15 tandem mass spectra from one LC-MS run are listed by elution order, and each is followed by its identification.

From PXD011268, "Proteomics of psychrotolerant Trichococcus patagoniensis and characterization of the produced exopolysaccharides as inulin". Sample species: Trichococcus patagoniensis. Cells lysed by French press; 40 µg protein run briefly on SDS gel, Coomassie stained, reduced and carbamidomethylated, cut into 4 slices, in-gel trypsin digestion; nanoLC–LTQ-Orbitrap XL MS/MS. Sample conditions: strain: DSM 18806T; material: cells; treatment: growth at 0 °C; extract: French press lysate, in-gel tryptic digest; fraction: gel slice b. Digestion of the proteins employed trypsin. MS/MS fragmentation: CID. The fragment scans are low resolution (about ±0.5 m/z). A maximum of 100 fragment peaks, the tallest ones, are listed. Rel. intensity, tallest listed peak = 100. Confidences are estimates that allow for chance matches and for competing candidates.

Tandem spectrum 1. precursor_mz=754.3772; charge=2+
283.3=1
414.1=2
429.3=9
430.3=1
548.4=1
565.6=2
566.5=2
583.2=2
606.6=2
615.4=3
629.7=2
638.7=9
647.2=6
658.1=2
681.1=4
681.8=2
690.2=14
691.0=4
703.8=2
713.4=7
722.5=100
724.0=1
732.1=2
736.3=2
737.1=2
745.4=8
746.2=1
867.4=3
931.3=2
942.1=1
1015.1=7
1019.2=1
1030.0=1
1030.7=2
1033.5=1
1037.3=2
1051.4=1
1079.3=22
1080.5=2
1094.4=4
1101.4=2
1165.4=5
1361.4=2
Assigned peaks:
429.3,y4
931.3,y8
1094.4,y9
1165.4,y10
583.2,y10++
647.2,y11++
1079.3,b9
1361.4,b12
681.1,b12++
638.7,y11-NH3++ or y11-H2O++
745.4,precursor-H2O++
430.3,y4 13C
1080.5,b9 13C
Plausible peptides: {"TLQAYM(ox)M(ox)AHPGKK": "99%"}
Modified residues: oxidation on M6 and oxidation on M7 | Explained intensity: 30% | Bonds covered: 6 of 12

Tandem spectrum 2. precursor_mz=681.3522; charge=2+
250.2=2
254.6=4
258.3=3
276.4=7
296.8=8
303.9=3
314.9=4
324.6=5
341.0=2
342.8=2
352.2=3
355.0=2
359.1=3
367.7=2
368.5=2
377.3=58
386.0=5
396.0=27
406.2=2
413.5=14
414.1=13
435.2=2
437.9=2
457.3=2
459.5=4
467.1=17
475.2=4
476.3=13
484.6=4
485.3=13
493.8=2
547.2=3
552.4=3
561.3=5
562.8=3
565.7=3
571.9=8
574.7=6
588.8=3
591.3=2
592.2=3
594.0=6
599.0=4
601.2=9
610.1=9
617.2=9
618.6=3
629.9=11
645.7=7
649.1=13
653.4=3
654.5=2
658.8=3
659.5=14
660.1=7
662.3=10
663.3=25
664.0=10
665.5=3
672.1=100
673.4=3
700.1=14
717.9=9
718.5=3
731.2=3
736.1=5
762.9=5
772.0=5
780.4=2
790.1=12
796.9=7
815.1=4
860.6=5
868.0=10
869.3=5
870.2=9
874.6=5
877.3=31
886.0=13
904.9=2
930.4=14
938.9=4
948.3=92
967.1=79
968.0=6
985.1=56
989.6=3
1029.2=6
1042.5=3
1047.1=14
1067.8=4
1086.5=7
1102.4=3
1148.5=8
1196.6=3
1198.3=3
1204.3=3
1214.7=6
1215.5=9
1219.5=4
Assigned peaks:
377.3,y3
476.3,y4
547.2,y5
662.3,y6
790.1,y7
877.3,y8
948.3,y9
1148.5,y11
1219.5,y12
610.1,y12++
314.9,b4
414.1,b5
485.3,b6
700.1,b8
815.1,b9
985.1,b11
1086.5,b12
1215.5,b13
359.1,y3-H2O
930.4,y9-H2O
601.2,y12-H2O++
396.0,b5-H2O
467.1,b6-H2O
869.3,b10-NH3
386.0,a5
672.1,precursor-H2O++
Plausible peptides: {"AAATVASQDAVTEK": "99%"}
Modified residues: none | Explained intensity: 54% | Bonds covered: 12 of 13

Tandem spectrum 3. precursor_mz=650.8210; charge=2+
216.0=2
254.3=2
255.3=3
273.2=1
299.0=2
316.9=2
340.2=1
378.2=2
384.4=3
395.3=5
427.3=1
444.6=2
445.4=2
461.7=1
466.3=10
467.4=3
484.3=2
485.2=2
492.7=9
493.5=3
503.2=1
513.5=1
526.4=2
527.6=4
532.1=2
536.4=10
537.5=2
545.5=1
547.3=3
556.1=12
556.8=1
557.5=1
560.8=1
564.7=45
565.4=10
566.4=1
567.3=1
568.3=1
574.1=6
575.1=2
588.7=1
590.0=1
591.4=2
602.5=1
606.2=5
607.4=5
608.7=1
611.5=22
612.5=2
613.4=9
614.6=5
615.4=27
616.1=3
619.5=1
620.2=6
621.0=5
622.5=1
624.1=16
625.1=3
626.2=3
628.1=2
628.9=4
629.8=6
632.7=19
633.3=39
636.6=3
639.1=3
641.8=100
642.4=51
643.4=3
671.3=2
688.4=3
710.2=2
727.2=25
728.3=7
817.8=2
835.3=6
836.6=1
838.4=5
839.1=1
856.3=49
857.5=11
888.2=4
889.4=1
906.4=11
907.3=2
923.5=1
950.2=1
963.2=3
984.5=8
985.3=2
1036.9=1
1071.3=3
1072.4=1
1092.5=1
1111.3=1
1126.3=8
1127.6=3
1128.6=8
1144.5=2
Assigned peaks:
395.3,y3
466.3,y4
613.4,y5
727.2,y6
856.3,y7
984.5,y8
492.7,y8++
536.4,y9++
1128.6,y10
564.7,y10++
615.4,y11++
574.1,b6
688.4,b7
835.3,b8
906.4,b9
1126.3,b11
710.2,y6-NH3
838.4,y7-H2O
556.1,b6-H2O or y10-H2O++
641.8,precursor-H2O++
467.4,y4 13C
575.1,b6 13C
728.3,y6 13C
907.3,b9 13C
985.3,y8 13C
Plausible peptides: {"ATGSKENFAGYR": "99%"}
Modified residues: none | Explained intensity: 54% | Bonds covered: 10 of 11

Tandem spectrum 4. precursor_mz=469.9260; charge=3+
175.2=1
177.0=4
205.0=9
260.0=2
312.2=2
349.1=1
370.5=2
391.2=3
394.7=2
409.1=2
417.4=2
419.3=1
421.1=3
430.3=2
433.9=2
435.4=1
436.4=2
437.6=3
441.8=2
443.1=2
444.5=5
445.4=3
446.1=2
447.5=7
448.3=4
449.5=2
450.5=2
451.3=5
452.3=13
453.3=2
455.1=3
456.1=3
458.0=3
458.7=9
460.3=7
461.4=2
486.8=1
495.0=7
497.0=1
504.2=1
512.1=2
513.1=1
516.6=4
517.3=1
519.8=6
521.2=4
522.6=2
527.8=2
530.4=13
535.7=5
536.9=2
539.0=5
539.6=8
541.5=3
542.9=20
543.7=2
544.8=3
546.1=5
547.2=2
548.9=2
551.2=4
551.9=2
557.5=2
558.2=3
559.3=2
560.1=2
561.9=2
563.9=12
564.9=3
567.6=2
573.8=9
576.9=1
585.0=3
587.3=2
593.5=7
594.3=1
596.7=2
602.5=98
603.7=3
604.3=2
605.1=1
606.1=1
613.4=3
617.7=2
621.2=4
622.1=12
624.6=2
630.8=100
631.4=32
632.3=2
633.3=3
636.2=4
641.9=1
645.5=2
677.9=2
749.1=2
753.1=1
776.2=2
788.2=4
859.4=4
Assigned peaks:
859.4,y8
430.3,y8++
530.4,y10++
573.8,y11++
602.5,y12++
630.8,y13++
205.0,b2
622.1,y13-H2O++
Plausible peptides: {"FGGSSLANGTQLKK": "99%"}
Modified residues: none | Explained intensity: 44% | Bonds covered: 5 of 13

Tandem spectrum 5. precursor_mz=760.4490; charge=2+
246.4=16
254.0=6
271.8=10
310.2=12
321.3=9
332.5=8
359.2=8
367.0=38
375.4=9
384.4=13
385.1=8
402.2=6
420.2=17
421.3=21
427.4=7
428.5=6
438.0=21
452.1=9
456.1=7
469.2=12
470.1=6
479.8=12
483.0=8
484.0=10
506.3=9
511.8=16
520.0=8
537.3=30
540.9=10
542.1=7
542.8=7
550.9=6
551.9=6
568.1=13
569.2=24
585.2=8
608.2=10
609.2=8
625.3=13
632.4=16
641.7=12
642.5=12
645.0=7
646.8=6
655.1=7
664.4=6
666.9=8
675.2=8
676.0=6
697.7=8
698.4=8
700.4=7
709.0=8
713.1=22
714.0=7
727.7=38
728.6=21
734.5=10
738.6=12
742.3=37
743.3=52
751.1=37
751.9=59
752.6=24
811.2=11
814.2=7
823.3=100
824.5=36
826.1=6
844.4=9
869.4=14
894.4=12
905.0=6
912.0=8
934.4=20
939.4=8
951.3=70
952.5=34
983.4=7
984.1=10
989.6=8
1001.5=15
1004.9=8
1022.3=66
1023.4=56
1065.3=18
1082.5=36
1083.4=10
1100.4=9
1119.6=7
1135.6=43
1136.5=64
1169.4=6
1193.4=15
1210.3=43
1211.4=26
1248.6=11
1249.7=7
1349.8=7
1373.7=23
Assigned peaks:
310.2,y2
438.0,y3
537.3,y4
608.2,y5
823.3,y7
951.3,y8
1022.3,y9
511.8,y9++
1135.6,y10
568.1,y10++
1248.6,y11
1349.8,y12
675.2,y12++
271.8,b3
385.1,b4
569.2,b6
811.2,b8
983.4,b10
1082.5,b11
1210.3,b12
1373.7,b13
420.2,y3-H2O
934.4,y8-NH3
254.0,b3-H2O
367.0,b4-H2O
894.4,b9-H2O
751.1,precursor-H2O++
952.5,y8 13C
1083.4,b11 13C
1211.4,b12 13C
1249.7,y11 13C
Plausible peptides: {"GITILAKNTAVQYK": "99%"}
Modified residues: none | Explained intensity: 45% | Bonds covered: 12 of 13

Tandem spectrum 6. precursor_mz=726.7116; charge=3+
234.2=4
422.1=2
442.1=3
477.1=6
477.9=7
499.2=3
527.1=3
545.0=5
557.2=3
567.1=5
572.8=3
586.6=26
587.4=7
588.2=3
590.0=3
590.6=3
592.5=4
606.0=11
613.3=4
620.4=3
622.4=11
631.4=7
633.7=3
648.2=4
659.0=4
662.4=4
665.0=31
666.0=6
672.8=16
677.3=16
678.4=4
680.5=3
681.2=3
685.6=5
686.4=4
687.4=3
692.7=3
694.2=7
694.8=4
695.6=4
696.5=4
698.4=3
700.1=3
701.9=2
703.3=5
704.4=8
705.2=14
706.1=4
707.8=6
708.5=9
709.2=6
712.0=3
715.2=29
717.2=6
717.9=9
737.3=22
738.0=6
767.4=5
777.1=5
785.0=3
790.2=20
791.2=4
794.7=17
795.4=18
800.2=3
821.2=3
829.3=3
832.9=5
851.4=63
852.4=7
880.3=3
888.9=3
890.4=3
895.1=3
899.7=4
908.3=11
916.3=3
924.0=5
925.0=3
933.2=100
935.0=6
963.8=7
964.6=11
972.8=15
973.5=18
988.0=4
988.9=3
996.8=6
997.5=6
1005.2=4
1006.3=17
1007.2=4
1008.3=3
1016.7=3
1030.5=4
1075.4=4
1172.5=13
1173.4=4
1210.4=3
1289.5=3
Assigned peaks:
677.3,y6
790.2,y7
1075.4,y9
1172.5,y10
586.6,y10++
672.8,y12++
737.3,y13++
794.7,y14++
851.4,y15++
933.2,y16++
665.0,y17+++
477.1,b4
705.2,b6
1006.3,b9
1289.5,b11
908.3,b16++
973.5,b17++
606.0,y5 or b16+++
622.4,y11++ or y16+++
678.4,y6 13C
706.1,b6 13C
791.2,y7 13C
1007.2,b9 13C
1173.4,y10 13C
Plausible peptides: {"ANKYIDETAPWVLAKDESK": "99%"}
Modified residues: none | Explained intensity: 53% | Bonds covered: 13 of 18

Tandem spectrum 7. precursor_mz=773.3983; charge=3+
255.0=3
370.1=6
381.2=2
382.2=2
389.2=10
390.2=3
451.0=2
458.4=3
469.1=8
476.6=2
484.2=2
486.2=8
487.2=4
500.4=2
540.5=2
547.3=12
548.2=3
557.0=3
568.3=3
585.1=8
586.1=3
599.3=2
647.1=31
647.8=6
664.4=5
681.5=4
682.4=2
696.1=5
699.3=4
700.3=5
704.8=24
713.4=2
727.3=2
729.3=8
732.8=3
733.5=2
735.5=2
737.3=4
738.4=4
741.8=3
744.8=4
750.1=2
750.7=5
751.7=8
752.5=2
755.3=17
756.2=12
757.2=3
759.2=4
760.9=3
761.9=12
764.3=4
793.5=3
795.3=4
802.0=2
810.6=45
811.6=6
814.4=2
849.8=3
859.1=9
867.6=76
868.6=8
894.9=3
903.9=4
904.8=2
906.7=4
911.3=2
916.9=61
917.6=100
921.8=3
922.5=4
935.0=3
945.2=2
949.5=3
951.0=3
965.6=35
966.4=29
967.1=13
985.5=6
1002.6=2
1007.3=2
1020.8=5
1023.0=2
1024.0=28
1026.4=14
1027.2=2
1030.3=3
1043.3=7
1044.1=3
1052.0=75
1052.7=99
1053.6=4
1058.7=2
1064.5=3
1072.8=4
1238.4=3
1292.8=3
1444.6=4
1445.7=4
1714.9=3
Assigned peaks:
389.2,y3
795.3,y7
1292.8,y11
647.1,y11++
704.8,y12++
761.9,y13++
810.6,y14++
867.6,y15++
916.9,y16++
966.4,y17++
1024.0,y18++
1052.0,y19++
699.3,b7
911.3,b9
1026.4,b10
965.6,b18++
255.0,b3-H2O
370.1,b4-NH3
568.3,b6-NH3
390.2,y3 13C
Plausible peptides: {"SKGNVVNPDDIVERYGADTLR": "99%"}
Modified residues: none | Explained intensity: 47% | Bonds covered: 11 of 20

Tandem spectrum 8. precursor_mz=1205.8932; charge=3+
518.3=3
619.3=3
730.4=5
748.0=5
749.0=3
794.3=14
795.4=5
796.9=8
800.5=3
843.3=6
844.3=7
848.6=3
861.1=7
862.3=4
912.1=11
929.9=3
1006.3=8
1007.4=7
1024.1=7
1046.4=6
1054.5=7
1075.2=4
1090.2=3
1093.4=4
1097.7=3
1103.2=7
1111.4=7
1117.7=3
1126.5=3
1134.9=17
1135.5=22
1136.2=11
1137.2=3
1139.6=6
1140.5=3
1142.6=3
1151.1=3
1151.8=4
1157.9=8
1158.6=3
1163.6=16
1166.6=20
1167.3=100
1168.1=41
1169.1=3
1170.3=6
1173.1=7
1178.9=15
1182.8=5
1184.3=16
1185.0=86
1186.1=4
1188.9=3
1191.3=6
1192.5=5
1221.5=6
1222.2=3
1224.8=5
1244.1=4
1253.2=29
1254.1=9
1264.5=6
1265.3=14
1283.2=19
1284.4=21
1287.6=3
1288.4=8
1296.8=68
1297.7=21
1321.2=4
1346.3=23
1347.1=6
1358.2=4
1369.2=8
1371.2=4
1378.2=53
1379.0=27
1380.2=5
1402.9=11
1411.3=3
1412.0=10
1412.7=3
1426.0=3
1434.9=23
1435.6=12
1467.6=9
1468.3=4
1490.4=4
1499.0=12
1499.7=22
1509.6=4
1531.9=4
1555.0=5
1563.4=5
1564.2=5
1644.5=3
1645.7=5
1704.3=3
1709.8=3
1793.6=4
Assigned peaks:
794.3,y7
1321.2,y12
796.9,y15++
912.1,y17++
1253.2,y23++
1296.8,y24++
1378.2,y25++
1434.9,y26++
1499.0,y27++
1644.5,y29++
748.0,b6
1024.1,b8
1111.4,b9
1283.2,b11
1793.6,b15
1412.0,b25++
1157.9,y21-H2O++
1006.3,b8-H2O
1265.3,b11-H2O
1167.3,y21++ or b21-H2O++
1369.2,y25-H2O++ or y25-NH3++
1402.9,b25-NH3++ or b25-H2O++
749.0,b6 13C
795.4,y7 13C
Plausible peptides: {"TPEYQELYSGDPQWVTESIAGM(ox)AHDGRSM(ox)VTK": "99%"}
Modified residues: oxidation on M22 and oxidation on M29 | Explained intensity: 40% | Bonds covered: 11 of 31

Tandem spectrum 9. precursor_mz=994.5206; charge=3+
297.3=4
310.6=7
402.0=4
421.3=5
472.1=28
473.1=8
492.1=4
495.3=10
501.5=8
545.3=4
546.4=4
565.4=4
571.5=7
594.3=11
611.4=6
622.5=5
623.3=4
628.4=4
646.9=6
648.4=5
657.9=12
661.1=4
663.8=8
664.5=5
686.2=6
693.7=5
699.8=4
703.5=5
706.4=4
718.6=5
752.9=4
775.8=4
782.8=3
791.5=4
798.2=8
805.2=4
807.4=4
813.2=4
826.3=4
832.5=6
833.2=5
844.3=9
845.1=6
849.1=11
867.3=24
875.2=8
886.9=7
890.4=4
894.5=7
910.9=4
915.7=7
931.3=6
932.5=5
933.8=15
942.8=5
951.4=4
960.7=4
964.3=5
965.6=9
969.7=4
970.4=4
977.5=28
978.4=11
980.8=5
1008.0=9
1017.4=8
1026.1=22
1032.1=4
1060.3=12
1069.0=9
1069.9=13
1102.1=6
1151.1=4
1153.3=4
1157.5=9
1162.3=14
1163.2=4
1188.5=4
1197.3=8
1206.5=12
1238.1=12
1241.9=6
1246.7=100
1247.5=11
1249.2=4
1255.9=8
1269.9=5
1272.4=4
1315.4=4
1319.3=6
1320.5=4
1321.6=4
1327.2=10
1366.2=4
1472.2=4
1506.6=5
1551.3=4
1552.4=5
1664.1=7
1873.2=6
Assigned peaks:
472.1,y4
844.3,y8
931.3,y9
1327.2,y27++
663.8,b15++
933.8,b20++
1026.1,b22++
1069.9,b23++
1162.3,b25++
1206.5,b26++
826.3,y8-H2O
1060.3,b23-H2O++
1197.3,b26-H2O++
1246.7,b27-H2O++
657.9,y6 or y13++
1017.4,b22-H2O++ or b22-NH3++
473.1,y4 13C
Plausible peptides: {"GASIPIDGTIASGQGLIDEAAISGESVPVEK": "90%"}
Modified residues: none | Explained intensity: 37% | Bonds covered: 8 of 30

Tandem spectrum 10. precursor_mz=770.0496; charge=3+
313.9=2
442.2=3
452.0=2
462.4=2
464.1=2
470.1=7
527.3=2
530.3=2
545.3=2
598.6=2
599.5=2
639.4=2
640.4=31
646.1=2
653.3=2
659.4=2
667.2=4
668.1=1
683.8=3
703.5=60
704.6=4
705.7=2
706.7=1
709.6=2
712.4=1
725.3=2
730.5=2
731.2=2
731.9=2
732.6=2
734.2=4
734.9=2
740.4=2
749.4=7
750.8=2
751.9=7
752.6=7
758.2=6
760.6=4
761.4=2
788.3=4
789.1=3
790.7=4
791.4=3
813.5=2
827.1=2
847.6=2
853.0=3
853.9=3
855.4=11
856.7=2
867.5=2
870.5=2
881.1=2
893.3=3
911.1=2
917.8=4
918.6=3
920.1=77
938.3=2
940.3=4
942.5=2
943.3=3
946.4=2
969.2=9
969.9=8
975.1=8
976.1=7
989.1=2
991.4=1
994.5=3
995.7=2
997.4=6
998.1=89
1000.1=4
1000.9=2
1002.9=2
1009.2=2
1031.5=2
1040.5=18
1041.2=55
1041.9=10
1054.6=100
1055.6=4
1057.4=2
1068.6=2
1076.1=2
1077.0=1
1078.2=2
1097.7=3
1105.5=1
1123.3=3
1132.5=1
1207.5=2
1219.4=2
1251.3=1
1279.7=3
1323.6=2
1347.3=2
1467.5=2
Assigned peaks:
683.8,y12++
855.4,y15++
920.1,y16++
969.2,y17++
998.1,y18++
1054.6,y19++
703.5,y19+++
Plausible peptides: {"AELGVEEITFSLVGDDDEKNK": "99%"}
Modified residues: none | Explained intensity: 50% | Bonds covered: 6 of 20

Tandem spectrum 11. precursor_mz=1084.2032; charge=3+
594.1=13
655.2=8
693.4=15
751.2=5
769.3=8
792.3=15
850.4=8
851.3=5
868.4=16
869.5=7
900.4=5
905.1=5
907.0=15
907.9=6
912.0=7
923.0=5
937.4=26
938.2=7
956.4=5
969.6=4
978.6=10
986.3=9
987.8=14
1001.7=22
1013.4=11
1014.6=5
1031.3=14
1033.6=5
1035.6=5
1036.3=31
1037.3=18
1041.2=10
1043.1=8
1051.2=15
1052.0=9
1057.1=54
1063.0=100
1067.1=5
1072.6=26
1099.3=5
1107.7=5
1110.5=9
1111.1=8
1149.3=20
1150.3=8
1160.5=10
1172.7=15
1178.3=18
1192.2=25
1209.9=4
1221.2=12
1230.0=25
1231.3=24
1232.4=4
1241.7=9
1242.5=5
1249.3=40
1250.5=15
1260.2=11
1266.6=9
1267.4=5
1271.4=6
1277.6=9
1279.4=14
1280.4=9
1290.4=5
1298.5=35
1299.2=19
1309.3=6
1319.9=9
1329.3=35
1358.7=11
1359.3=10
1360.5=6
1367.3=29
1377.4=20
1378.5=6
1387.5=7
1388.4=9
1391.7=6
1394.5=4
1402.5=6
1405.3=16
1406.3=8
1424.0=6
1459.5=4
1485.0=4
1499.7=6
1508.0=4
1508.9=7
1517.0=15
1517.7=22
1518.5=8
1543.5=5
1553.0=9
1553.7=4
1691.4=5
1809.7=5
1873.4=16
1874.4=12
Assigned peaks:
594.1,y5
693.4,y6
792.3,y7
907.0,y8
1036.3,y9
1149.3,y10
1277.6,y11
1405.3,y12
937.4,y16++
1001.7,y17++
1110.5,y19++
1192.2,y20++
1241.7,y21++
1298.5,y22++
1367.3,y23++
1041.2,y26+++
655.2,b5
769.3,b6
868.4,b7
1031.3,b8
1178.3,b9
1249.3,b10
1377.4,b11
987.8,b16++
1051.2,b17++
1172.7,b19++
1230.0,b20++
1279.4,b21++
1329.3,b22++
1402.5,b23++
1459.5,b24++
1517.0,b25++
1387.5,y12-H2O
1388.4,y12-NH3
869.5,b7 13C
907.9,y8 13C
1037.3,y9 13C
1150.3,y10 13C
1250.5,b10 13C
1378.5,b11 13C
1406.3,y12 13C
Plausible peptides: {"EFQLHNVYFAKPEEIQQLEDVVM(ox)NDAK": "99%"}
Modified residues: oxidation on M23 | Explained intensity: 52% | Bonds covered: 20 of 26

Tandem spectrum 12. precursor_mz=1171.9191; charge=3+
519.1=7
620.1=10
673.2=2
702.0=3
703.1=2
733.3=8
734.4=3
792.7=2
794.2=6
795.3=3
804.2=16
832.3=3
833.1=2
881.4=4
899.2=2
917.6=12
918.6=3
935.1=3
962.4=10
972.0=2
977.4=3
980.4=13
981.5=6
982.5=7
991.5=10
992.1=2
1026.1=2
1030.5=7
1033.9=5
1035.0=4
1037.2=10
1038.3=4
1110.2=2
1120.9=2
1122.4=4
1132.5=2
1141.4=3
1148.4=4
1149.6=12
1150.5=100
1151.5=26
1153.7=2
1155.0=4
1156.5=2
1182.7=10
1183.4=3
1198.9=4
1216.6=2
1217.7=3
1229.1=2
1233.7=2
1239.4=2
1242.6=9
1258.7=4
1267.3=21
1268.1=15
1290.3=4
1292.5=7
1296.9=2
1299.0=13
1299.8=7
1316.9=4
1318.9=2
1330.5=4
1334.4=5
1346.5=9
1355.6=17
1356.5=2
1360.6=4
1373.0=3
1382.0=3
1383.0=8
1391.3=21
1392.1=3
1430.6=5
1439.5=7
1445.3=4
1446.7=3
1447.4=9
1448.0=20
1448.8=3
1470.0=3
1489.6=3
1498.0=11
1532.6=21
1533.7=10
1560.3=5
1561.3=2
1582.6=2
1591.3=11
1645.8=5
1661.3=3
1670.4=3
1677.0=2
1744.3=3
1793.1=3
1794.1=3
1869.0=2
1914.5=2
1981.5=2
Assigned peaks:
620.1,y6
733.3,y7
804.2,y8
917.6,y9
1030.5,y10
1216.6,y12
1330.5,y13
1532.6,y15
1645.8,y16
1033.9,y19++
1182.7,y22++
1267.3,y24++
1360.6,y26++
794.2,b7
881.4,b8
980.4,b9
1037.2,b10
1150.5,b11
991.5,b18++
1149.6,b21++
1242.6,b23++
1299.0,b24++
1355.6,b25++
1391.3,b26++
1448.0,b27++
1498.0,b28++
1591.3,b30++
1670.4,b32++
962.4,b9-H2O
1132.5,b11-H2O
1346.5,b25-H2O++
734.4,y7 13C
795.3,b7 13C
918.6,y9 13C
981.5,b9 13C
1038.3,b10 13C
1151.5,b11 13C
Plausible peptides: {"IHTELAESVGIPAENC(cam)FISDNGEILALTADSAR": "99%"}
Modified residues: carbamidomethylation on C16 | Explained intensity: 66% | Bonds covered: 18 of 32

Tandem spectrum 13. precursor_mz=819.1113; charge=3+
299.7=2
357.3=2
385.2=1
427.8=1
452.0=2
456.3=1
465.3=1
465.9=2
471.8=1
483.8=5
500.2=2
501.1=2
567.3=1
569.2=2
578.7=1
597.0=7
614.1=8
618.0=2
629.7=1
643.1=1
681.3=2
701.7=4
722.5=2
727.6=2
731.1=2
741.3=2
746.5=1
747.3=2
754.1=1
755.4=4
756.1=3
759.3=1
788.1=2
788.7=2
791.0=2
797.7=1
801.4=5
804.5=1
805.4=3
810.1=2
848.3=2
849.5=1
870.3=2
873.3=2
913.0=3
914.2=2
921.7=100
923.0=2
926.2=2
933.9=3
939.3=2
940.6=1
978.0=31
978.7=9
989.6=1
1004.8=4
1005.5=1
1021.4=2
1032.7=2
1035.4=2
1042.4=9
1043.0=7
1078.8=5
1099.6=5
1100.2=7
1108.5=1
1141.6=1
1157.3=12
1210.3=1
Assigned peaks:
921.7,y17++
978.0,y18++
1042.4,y19++
1099.6,y20++
1157.3,y21++
722.5,y13-H2O++
Plausible peptides: {"AADNEIPAVIAFELNDGRIITGR": "90%"}
Modified residues: none | Explained intensity: 51% | Bonds covered: 5 of 22

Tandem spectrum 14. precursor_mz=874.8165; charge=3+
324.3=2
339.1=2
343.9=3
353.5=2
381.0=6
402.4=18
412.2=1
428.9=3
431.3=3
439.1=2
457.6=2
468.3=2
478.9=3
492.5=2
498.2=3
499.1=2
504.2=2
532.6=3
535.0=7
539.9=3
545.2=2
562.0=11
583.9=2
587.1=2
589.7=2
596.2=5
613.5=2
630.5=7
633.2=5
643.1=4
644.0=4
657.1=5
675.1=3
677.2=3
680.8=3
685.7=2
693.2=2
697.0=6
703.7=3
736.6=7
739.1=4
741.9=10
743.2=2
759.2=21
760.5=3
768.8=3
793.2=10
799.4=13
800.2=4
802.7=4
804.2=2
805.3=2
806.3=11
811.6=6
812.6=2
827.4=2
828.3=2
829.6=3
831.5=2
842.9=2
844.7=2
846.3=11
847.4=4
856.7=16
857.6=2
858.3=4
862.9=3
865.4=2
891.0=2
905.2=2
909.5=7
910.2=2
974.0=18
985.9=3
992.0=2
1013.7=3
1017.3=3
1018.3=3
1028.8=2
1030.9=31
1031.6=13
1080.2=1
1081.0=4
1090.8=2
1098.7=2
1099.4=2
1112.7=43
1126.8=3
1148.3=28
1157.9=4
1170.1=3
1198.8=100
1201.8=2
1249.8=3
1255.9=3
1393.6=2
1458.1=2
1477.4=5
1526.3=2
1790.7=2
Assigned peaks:
535.0,y5
806.3,y8
905.2,y9
1018.3,y10
768.8,y15++
974.0,y19++
1030.9,y20++
1112.7,y21++
741.9,y21+++
1148.3,y22++
1198.8,y23++
799.4,y23+++
562.0,b5
677.2,b6
805.3,b7
381.0,b4-H2O
Plausible peptides: {"LITAYDQPALGAVYKLVSIADESGK": "90%"}
Modified residues: none | Explained intensity: 48% | Bonds covered: 11 of 24

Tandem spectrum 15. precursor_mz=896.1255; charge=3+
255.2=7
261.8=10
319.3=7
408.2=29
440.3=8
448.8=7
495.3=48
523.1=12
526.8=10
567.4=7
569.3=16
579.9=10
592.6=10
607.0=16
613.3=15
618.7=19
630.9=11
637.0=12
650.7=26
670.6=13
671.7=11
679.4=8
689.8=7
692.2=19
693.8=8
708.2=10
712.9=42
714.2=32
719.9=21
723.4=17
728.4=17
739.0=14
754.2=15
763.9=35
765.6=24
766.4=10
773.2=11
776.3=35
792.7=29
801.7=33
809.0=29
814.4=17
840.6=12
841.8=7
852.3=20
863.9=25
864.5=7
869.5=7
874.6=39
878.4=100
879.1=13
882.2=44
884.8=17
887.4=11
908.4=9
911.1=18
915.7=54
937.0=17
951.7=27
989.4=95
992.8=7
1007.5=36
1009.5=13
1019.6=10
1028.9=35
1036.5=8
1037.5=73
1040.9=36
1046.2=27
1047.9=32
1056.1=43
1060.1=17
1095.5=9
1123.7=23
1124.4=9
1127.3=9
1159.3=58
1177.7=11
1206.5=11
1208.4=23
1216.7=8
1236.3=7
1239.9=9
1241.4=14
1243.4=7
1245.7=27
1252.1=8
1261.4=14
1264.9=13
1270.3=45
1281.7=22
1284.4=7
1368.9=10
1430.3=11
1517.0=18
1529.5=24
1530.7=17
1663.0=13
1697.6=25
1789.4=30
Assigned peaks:
989.4,y8
495.3,y8++
1159.3,y10
1127.3,b11
714.2,b13++
763.9,b14++
792.7,b15++
1697.6,b16
1206.5,b22++
1270.3,b23++
1261.4,b23-H2O++
Plausible peptides: {"VTENDVAEVVALWTGIPVNQM(ox)EQK": "90%"}
Modified residues: oxidation on M21 | Explained intensity: 19% | Bonds covered: 7 of 23